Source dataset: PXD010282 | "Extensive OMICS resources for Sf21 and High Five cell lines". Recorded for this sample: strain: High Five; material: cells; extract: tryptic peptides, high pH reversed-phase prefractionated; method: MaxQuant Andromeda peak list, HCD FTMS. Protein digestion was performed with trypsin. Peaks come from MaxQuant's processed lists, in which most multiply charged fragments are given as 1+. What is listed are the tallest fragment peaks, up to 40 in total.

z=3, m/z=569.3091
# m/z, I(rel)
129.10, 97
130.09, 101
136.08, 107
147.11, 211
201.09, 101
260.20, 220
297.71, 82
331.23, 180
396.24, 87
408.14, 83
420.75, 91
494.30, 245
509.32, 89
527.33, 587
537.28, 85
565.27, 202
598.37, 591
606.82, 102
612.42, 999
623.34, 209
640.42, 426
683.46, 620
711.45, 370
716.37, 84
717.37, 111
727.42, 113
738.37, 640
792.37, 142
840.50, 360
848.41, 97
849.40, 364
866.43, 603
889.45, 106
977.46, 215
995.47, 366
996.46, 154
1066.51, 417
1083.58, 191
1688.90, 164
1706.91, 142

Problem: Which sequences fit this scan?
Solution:
1) RKIEIAEQDEYALK (prob. 99%)

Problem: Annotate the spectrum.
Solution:
y1-H2O+: 129.10
y1-NH3+: 130.09
imm Y: 136.08
y1+: 147.11
int AE: 201.09
y2+: 260.20
y3+: 331.23
int DEY: 408.14
b7++: 420.75
y4+: 494.30
b4-H2O+: 509.32
b4+: 527.33
b10++: 606.82
a5+: 612.42
y5+: 623.34
b5+: 640.42
a6+: 683.46
b6+: 711.45
y6+: 738.37
b7+: 840.50
y7-H2O+: 848.41
y7-NH3+: 849.40
y7+: 866.43
y8-H2O+: 977.46
y8+: 995.47
y9+: 1066.51
b9+: 1083.58

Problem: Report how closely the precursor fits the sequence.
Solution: Calculation gives m/z 569.3088, hence an error of +0.5 ppm.

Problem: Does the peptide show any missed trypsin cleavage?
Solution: Count: 2. Location: after R1 and K2.